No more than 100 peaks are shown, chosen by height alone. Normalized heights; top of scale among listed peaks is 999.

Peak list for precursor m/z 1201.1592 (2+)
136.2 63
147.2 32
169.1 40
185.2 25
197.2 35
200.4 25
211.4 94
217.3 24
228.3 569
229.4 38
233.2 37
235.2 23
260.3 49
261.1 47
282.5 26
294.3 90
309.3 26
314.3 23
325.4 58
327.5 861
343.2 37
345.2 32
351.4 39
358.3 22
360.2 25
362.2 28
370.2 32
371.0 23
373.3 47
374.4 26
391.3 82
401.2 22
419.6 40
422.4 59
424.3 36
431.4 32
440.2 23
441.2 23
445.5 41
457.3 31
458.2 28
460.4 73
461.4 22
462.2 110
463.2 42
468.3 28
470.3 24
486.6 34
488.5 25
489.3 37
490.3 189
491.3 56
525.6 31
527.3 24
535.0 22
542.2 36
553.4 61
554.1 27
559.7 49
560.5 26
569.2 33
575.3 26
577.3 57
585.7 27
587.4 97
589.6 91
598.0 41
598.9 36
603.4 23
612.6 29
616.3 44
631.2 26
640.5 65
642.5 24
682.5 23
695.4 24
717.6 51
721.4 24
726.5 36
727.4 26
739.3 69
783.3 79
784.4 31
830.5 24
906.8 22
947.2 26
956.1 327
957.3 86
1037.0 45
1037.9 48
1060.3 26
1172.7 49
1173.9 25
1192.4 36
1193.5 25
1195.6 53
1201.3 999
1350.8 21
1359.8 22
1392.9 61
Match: VQVYPPVGAMSVLTQ(deam)LQESLLK
Est. probability: 0.70
Alternatives: VQVYPPVGAMSVLTQLQESLLK isolated at M+1 (0.20)
Either deamidation, or the instrument picked a heavier isotope.
Source protein: S-arrestin (Sag, P20443); Location: 89-110; Taxon: Mus musculus
Fragment ions (top candidate):
ion	m/z
b3	327.5
b2	228.3
b4	490.3
a4	462.2
b5	587.4
b2-NH3	211.4
y5	589.6
b7	783.3
y4	460.4
immonium Y	136.2
b4+i	491.3
y6	717.6
y2	260.3
y3	373.3
y1	147.2
b7+i	784.4
b3-H2O	309.3
y7	830.5
y4+i	461.4

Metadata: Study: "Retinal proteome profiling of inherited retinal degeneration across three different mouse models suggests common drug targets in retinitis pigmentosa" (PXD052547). The sample is from Mus musculus. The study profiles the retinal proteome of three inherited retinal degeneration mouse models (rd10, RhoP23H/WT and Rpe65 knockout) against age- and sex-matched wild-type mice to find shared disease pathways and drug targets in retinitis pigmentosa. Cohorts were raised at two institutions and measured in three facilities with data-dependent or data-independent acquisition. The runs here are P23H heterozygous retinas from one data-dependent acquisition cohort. Conditions of this sample: material: retina; genotype: RhoP23H/WT heterozygous; health: retinitis pigmentosa model (autosomal dominant). Protease: trypsin. MS instrument: Orbitrap Fusion Lumos | fragmentation: HCD. Fragment m/z values are accurate only to about 0.5.